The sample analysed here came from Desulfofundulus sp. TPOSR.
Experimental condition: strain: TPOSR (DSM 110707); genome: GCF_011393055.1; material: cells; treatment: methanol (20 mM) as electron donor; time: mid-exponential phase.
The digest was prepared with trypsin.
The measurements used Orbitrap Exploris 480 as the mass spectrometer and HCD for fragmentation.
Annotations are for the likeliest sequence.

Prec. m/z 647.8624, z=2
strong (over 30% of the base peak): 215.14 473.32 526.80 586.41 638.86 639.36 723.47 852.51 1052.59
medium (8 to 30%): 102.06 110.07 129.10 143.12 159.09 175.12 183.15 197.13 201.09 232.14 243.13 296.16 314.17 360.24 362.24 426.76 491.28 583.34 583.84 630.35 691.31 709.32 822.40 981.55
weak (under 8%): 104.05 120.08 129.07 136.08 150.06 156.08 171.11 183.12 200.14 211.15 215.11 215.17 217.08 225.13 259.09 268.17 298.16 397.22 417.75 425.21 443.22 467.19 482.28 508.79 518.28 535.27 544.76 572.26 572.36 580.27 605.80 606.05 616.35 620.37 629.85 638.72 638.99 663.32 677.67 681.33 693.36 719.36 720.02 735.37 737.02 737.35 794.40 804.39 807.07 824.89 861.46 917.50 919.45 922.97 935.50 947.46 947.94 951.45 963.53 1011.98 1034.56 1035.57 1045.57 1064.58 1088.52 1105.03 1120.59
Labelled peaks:
m/z 175.12: y1+ +R
m/z 232.14: y2+ +G
m/z 360.24: y3+ +K
m/z 473.32: y4+ +L
m/z 586.41: y5+ +L
m/z 723.47: y6+ +H
m/z 362.24: y6++
m/z 852.51: y7+ +E
m/z 426.76: y7++
m/z 981.55: y8+ +E
m/z 491.28: y8++
m/z 1052.59: y9+ +A
m/z 526.80: y9++
m/z 583.34: y10++ +I
m/z 243.13: b2+ +EI
m/z 314.17: b3+ +A
m/z 443.22: b4+ +E
m/z 572.26: b5+ +E
m/z 709.32: b6+ +H
m/z 822.40: b7+ +L
m/z 935.50: b8+ +L
m/z 1120.59: b10+ +KG
m/z 215.11: y2-NH3+
m/z 417.75: y7-H2O++
m/z 482.28: y8-H2O++
m/z 1035.57: y9-NH3+
m/z 518.28: y9-NH3++
m/z 225.13: b2-H2O+
m/z 296.16: b3-H2O+
m/z 425.21: b4-H2O+
m/z 691.31: b6-H2O+
m/z 804.39: b7-H2O+
m/z 1045.57: b9-H2O+
m/z 102.06: a1+
m/z 215.14: a2+
m/z 681.33: a6+
m/z 638.86: precursor-H2O++
m/z 639.36: precursor-NH3++
m/z 201.09: internal AE
m/z 259.09: internal EE
m/z 467.19: internal AEEH
m/z 110.07: imm. H
Best candidate: EIAEEHLLKGR, probability 99%
Precursor error: +4.7 ppm
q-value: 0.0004
Order not fixed by the main ion series: none